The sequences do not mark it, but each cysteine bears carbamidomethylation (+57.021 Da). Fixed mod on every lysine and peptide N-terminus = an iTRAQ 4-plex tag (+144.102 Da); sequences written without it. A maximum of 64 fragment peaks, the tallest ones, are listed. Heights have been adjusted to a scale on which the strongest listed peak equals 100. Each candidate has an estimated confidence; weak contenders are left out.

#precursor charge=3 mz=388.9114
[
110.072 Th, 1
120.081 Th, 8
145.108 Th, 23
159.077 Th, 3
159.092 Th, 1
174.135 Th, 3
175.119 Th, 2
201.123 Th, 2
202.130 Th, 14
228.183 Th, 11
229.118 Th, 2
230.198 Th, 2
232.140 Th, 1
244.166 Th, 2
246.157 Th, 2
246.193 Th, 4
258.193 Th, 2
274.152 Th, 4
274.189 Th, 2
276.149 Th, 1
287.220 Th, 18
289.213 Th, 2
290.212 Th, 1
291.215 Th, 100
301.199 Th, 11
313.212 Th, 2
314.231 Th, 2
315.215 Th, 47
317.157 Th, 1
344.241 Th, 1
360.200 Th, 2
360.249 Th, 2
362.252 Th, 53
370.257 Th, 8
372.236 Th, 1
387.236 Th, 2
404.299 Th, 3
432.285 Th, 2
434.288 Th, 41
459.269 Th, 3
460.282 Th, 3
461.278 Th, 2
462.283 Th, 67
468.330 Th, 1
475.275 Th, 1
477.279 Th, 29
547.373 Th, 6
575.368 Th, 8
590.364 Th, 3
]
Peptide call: GLFIIDAK 99%
Mods: only the fixed ones
Formula: C50[13C]6H93N11[15N]2O13
Precursor error: -2.9 ppm
Explained intensity: 84%
Organism: Mus musculus
Stretches of unproven order: none
Matched peaks: 120.081: imm(F) | 145.108: intact tag | 174.135: a1 | 201.123: internal-ID-CO | 202.130: b1 | 229.118: internal-ID | 274.189: y1-NH3 | 287.220: a2 | 291.215: y1 | 315.215: b2 | 344.241: y2-H2O | 362.252: y2 | 434.288: a3 | 459.269: y3-H2O | 462.283: b3 | 477.279: y3 | 547.373: a4 | 575.368: b4 | 590.364: y4

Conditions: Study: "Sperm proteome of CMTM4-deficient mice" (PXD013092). Species sampled: Mus musculus. Sample details: material: sperm; itraq mix: Cmtm4 knockout and wild type. The enzyme used for digestion was trypsin. Instrument: Q Exactive.